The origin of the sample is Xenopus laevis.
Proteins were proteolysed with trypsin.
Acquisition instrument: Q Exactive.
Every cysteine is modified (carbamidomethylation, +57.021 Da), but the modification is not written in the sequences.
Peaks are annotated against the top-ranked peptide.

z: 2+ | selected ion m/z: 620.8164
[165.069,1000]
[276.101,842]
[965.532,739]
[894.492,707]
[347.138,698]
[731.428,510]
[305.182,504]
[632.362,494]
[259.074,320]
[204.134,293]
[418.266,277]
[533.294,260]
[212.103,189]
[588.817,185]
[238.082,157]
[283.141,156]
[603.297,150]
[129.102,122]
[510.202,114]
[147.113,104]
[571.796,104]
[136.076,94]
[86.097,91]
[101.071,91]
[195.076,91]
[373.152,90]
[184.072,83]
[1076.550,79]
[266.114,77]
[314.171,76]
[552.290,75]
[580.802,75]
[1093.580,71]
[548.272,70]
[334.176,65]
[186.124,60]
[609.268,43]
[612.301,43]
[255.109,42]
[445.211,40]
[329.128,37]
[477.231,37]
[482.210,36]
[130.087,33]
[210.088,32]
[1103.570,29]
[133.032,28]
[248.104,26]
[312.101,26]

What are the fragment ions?
y1	147.113
y2	204.134
y3	305.182
y4	418.266
y5	533.294
y6	632.362
y7	731.428
y8	894.492
y9	965.532
y10	1093.580
b2	276.101
b3	347.138
b4	510.202
b5	609.268
y1-H2O	129.102
y1-NH3	130.087
y2-H2O	186.124
b2-CH4SO	212.103
b2-NH3	259.074
b3-CH4SO	283.141
b3-H2O	329.128
a2	248.104
a4	482.210
prec-CH4SO^2+	588.817
prec-NH3^2+	612.301
int. VVD	314.171
int. AYV	334.176
int. YVVD	477.231
imm L/I	86.097
imm Q	101.071
imm Y	136.076

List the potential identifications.
M[+15.9949]QAYVVDITGK
Assignment confidence: 99%

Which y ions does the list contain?
y1, y2, y3, y4, y5, y6, y7, y8, y9 and y10.